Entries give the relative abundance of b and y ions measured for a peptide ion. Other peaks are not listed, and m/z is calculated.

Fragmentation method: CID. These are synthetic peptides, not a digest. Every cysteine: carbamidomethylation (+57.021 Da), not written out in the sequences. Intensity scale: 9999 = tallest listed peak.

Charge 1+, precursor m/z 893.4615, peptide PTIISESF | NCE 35
- 312.19 <2446> (b(3))
- 382.16 <213> (y(3))
- 425.28 <7128> (b(4))
- 469.19 <532> (y(4))
- 512.31 <3086> (b(5))
- 582.28 <2766> (y(5))
- 641.35 <7553> (b(6))
- 695.36 <1277> (y(6))
- 728.38 <9999> (b(7))
- 796.41 <213> (y(7))

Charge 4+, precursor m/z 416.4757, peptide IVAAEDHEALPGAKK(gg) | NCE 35
- 213.16 <1999> (b(2))
- 284.20 <100> (b(3))
- 307.68 <9999> (y(5)²⁺)
- 355.23 <100> (b(4))
- 364.23 <300> (y(6)²⁺)
- 389.25 <200> (y(2))
- 393.88 <200> (y(10)³⁺)
- 399.75 <100> (y(7)²⁺)
- 460.29 <800> (y(3))
- 468.25 <500> (b(14)³⁺)
- 468.72 <600> (b(9)²⁺)
- 484.28 <7099> (b(5))
- 517.31 <3701> (y(4))
- 525.27 <300> (b(10)²⁺)
- 602.30 <100> (b(12)²⁺)
- 614.36 <2900> (y(5))
- 654.83 <300> (y(11)²⁺)
- 690.35 <300> (y(12)²⁺)
- 725.87 <200> (y(13)²⁺)
- 936.44 <400> (b(9))

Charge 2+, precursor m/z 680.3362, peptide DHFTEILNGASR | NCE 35
- 253.09 <4499> (b(2))
- 262.15 <400> (y(2))
- 333.19 <200> (y(3))
- 390.21 <1300> (y(4))
- 400.16 <4199> (b(3))
- 501.21 <1100> (b(4))
- 504.25 <3601> (y(5))
- 617.34 <5200> (y(6))
- 622.82 <3701> (y(11)²⁺)
- 630.25 <2099> (b(5))
- 730.42 <4299> (y(7))
- 743.34 <2900> (b(6))
- 856.42 <2500> (b(7))
- 859.46 <4099> (y(8))
- 960.51 <9999> (y(9))
- 970.46 <1000> (b(8))
- 1027.48 <200> (b(9))
- 1098.52 <700> (b(10))
- 1107.58 <9398> (y(10))
- 1185.55 <200> (b(11))

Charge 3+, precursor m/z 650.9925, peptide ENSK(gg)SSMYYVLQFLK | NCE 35
- 244.09 <1100> (b(2))
- 260.20 <1300> (y(2))
- 268.17 <200> (y(4)²⁺)
- 287.14 <200> (b(4)²⁺)
- 324.71 <300> (y(5)²⁺)
- 330.65 <400> (b(5)²⁺)
- 331.12 <400> (b(3))
- 374.24 <900> (y(6)²⁺)
- 407.27 <4299> (y(3))
- 455.77 <2800> (y(7)²⁺)
- 521.22 <2099> (b(8)²⁺)
- 535.32 <4699> (y(4))
- 537.31 <4799> (y(8)²⁺)
- 573.26 <1400> (b(4))
- 602.75 <3701> (b(9)²⁺)
- 660.29 <500> (b(5))
- 689.86 <600> (y(11)²⁺)
- 708.83 <2099> (b(11)²⁺)
- 747.33 <4799> (b(6))
- 772.86 <2199> (b(12)²⁺)
- 810.93 <400> (y(12)²⁺)
- 846.39 <3601> (b(13)²⁺)
- 854.44 <9999> (y(13)²⁺)
- 878.37 <1100> (b(7))
- 902.93 <4799> (b(14)²⁺)
- 910.54 <3501> (y(7))
- 911.46 <3300> (y(14)²⁺)
- 1041.43 <1800> (b(8))
- 1073.60 <800> (y(8))
- 1204.49 <400> (b(9))
- 1303.56 <200> (b(10))

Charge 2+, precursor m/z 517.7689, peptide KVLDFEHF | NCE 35
- 166.09 <300> (y(1))
- 228.17 <800> (b(2))
- 303.15 <2099> (y(2))
- 341.25 <600> (b(3))
- 404.19 <300> (y(6)²⁺)
- 432.19 <700> (y(3))
- 435.23 <9999> (b(7)²⁺)
- 453.72 <100> (y(7)²⁺)
- 456.28 <3300> (b(4))
- 579.26 <3798> (y(4))
- 603.35 <400> (b(5))
- 694.28 <2500> (y(5))
- 732.39 <2500> (b(6))
- 807.37 <9398> (y(6))
- 869.45 <1200> (b(7))
- 906.44 <6498> (y(7))

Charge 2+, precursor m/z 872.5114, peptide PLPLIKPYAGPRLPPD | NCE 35
- 308.20 <200> (b(3))
- 328.15 <500> (y(3))
- 421.28 <900> (b(4))
- 534.36 <1100> (b(5))
- 541.79 <100> (y(10)²⁺)
- 597.34 <400> (y(5))
- 605.83 <400> (y(11)²⁺)
- 652.40 <200> (b(12)²⁺)
- 662.46 <600> (b(6))
- 694.39 <300> (y(6))
- 708.94 <400> (b(13)²⁺)
- 718.92 <200> (y(13)²⁺)
- 751.41 <600> (y(7))
- 757.47 <400> (b(14)²⁺)
- 759.51 <300> (b(7))
- 767.44 <9999> (y(14)²⁺)
- 805.99 <600> (b(15)²⁺)
- 822.45 <500> (y(8))
- 823.99 <500> (y(15)²⁺)
- 985.51 <200> (y(9))
- 993.61 <300> (b(9))
- 1050.63 <400> (b(10))
- 1082.56 <6201> (y(10))
- 1210.66 <1999> (y(11))
- 1323.74 <400> (y(12))
- 1416.87 <700> (b(13))
- 1533.88 <500> (y(14))

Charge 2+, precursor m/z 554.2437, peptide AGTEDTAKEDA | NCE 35
- 205.08 <505> (y(2))
- 230.11 <303> (b(3))
- 334.12 <303> (y(3))
- 359.16 <404> (b(4))
- 375.17 <101> (y(7)²⁺)
- 387.69 <202> (b(8)²⁺)
- 439.69 <303> (y(8)²⁺)
- 452.21 <404> (b(9)²⁺)
- 462.22 <1616> (y(4))
- 474.18 <2020> (b(5))
- 490.21 <1919> (y(9)²⁺)
- 509.72 <9999> (b(10)²⁺)
- 518.73 <4748> (y(10)²⁺)
- 533.26 <3535> (y(5))
- 575.23 <707> (b(6))
- 634.30 <1413> (y(6))
- 646.27 <808> (b(7))
- 749.33 <2524> (y(7))
- 774.36 <1616> (b(8))
- 878.37 <707> (y(8))
- 903.41 <1817> (b(9))
- 979.42 <202> (y(9))
- 1018.43 <505> (b(10))

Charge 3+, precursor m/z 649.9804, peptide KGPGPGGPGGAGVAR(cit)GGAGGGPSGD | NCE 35
- 191.07 <400> (y(2))
- 278.10 <200> (y(3))
- 340.20 <200> (b(4))
- 375.15 <1800> (y(4))
- 417.22 <500> (b(11)²⁺)
- 432.17 <1400> (y(5))
- 445.73 <300> (b(12)²⁺)
- 480.21 <200> (y(12)²⁺)
- 489.19 <900> (y(6))
- 494.27 <300> (b(6))
- 495.26 <2900> (b(13)²⁺)
- 529.75 <100> (y(13)²⁺)
- 530.78 <1800> (b(14)²⁺)
- 546.22 <3300> (y(7))
- 551.29 <400> (b(7))
- 558.26 <800> (y(14)²⁺)
- 593.78 <1300> (y(15)²⁺)
- 609.32 <3601> (b(15)²⁺)
- 617.25 <800> (y(8))
- 622.29 <200> (y(16)²⁺)
- 637.83 <1200> (b(16)²⁺)
- 666.34 <900> (b(17)²⁺)
- 674.27 <600> (y(9))
- 699.32 <100> (y(18)²⁺)
- 701.86 <3300> (b(18)²⁺)
- 705.37 <200> (b(9))
- 727.83 <200> (y(19)²⁺)
- 730.37 <2099> (b(19)²⁺)
- 731.30 <4199> (y(10))
- 758.88 <3501> (b(20)²⁺)
- 762.39 <100> (b(10))
- 787.40 <3899> (b(21)²⁺)
- 804.87 <100> (y(21)²⁺)
- 833.43 <200> (b(11))
- 835.92 <800> (b(22)²⁺)
- 879.44 <9999> (b(23)²⁺)
- 888.38 <800> (y(11))
- 890.45 <600> (b(12))
- 907.95 <2500> (b(24)²⁺)
- 959.42 <1500> (y(12))
- 989.52 <700> (b(13))
- 1060.55 <200> (b(14))
- 1115.51 <200> (y(14))

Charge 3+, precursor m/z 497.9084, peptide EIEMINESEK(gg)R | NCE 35
- 243.13 <100> (b(2))
- 317.17 <400> (y(4)²⁺)
- 381.69 <500> (y(5)²⁺)
- 417.26 <1300> (y(2))
- 438.71 <9999> (y(6)²⁺)
- 546.30 <100> (y(3))
- 560.77 <3601> (y(8)²⁺)
- 616.30 <500> (b(5))
- 625.30 <1899> (y(9)²⁺)
- 633.33 <600> (y(4))
- 762.37 <600> (y(5))
- 876.42 <100> (y(6))

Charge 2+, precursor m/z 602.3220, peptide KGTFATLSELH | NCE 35
- 186.12 <300> (b(2))
- 269.16 <3000> (y(2))
- 287.17 <200> (b(3))
- 398.20 <500> (y(3))
- 434.24 <500> (b(4))
- 459.24 <200> (y(8)²⁺)
- 485.24 <1700> (y(4))
- 505.28 <900> (b(5))
- 699.37 <1999> (y(6))
- 719.41 <1400> (b(7))
- 770.40 <1899> (y(7))
- 806.44 <500> (b(8))
- 917.47 <2099> (y(8))
- 935.48 <4399> (b(9))
- 1018.52 <700> (y(9))
- 1048.57 <9999> (b(10))
- 1075.54 <2700> (y(10))